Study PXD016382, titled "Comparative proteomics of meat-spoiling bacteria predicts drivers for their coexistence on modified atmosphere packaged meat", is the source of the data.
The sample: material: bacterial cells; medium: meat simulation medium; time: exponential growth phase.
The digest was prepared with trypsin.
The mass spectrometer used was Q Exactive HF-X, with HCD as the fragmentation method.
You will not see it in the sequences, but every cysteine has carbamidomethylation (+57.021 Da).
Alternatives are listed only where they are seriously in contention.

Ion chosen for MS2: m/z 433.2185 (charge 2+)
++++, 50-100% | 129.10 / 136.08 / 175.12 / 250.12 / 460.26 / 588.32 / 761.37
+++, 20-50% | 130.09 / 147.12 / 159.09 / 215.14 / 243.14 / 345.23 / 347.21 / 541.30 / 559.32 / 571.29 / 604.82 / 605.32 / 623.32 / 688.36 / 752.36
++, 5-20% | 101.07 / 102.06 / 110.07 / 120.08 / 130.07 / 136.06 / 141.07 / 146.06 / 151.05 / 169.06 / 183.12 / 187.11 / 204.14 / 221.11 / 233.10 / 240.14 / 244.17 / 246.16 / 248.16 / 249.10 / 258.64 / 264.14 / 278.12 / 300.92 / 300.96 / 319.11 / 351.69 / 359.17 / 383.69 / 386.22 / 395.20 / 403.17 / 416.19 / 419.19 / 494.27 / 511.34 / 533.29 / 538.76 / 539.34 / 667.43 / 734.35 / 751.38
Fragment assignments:
m/z 175.12: y1 +R
m/z 345.23: y3 +AV
m/z 460.26: y4 +D
m/z 588.32: y5 +Q
m/z 751.38: y6 +Y
m/z 278.12: b2 +NY
m/z 571.29: y5-17
m/z 250.12: a2
m/z 101.07: imm(Q)
m/z 136.08: imm(Y)
Suggested sequence: NYQDAVR
ID confidence: confident, 98%
Modified residues: none
Theoretical neutral mass: 864.4090 Da
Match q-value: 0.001